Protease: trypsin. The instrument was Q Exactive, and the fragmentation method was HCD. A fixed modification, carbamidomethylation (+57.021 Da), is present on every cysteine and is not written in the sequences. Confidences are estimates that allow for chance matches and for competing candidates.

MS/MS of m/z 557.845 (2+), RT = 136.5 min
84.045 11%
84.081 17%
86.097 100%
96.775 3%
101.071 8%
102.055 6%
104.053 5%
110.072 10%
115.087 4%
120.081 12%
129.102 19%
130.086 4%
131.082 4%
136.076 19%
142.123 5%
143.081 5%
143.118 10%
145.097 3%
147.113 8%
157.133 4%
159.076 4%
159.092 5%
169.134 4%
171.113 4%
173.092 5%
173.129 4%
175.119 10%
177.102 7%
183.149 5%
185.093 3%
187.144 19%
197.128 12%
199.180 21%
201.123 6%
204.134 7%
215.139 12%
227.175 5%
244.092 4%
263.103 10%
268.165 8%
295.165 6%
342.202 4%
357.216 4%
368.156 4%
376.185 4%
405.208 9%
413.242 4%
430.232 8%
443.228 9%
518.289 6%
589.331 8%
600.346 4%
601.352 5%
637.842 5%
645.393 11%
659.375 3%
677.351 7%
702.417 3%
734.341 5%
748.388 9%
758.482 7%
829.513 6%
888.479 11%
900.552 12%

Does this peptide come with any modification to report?
Nope.

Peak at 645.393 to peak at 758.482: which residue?
gap=113.089; residue=leucine or isoleucine (L/I); residue mass=113.084

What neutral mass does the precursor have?
Applying (m/z − 1.00728) × 2 yields 1113.675 Da.

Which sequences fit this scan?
{"LTAAITNVLAK": "99%"}

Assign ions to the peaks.
K-NH3 immonium = 84.081; L/I immonium = 86.097; y1-H2O+ = 129.102; y1-NH3+ = 130.086; y1+ = 147.113; a2+ = 187.144; b2-H2O+ = 197.128; y2-NH3+ = 201.123; b2+ = 215.139; b3-H2O+ = 268.165; b4+ = 357.216; y6+ = 645.393; y7+ = 758.482; y8+ = 829.513; y9+ = 900.552